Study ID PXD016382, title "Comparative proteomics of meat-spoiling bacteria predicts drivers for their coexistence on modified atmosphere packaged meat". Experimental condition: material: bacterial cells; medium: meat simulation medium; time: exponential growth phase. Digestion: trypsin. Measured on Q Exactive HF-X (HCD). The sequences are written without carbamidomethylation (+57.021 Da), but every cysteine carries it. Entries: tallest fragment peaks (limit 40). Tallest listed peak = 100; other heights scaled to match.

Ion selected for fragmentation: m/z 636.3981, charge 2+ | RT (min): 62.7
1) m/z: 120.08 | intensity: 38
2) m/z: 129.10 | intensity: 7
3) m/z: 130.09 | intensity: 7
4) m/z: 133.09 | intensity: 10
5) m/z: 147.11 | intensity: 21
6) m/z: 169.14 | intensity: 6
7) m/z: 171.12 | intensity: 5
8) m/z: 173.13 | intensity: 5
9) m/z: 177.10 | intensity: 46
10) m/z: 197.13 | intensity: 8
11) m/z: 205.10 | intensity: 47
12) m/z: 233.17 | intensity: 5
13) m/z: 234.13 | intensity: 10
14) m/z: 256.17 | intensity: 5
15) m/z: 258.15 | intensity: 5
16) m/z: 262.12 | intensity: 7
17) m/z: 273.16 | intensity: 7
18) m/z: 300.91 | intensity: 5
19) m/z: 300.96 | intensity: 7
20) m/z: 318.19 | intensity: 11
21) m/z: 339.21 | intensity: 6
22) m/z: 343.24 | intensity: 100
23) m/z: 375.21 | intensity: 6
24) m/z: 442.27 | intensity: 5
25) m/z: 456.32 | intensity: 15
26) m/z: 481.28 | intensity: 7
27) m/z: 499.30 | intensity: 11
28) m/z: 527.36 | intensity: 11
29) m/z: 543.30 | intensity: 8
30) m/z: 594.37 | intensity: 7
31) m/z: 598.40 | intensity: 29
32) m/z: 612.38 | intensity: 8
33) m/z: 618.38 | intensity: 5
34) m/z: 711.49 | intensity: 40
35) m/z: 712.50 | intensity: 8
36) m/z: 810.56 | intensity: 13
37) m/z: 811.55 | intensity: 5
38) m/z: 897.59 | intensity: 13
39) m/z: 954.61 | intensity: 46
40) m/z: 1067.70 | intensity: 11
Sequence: GFLGSVIAAIPVK (0.99)
Formula: C61H102N14O15
Bond coverage: 10 of 12
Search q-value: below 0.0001
From protein: Fe-S cluster assembly protein SufD (sufD, A0A5F0MEG0)
Species: Carnobacterium divergens
Order not fixed by the main ion series: G1-F2, P11-V12
Labelled peaks: 120.08 imm. F; 129.10 y1-H2O; 130.09 y1-NH3; 147.11 y1; 169.14 internal PV-CO; 171.12 internal LG; 177.10 a2; 197.13 internal PV; 205.10 b2; 256.17 internal IAA; 258.15 internal LGS; 318.19 b3; 343.24 y3; 375.21 b4; 456.32 y4; 527.36 y5; 543.30 b6-H2O; 598.40 y6; 711.49 y7; 810.56 y8; 897.59 y9; 954.61 y10; 1067.70 y11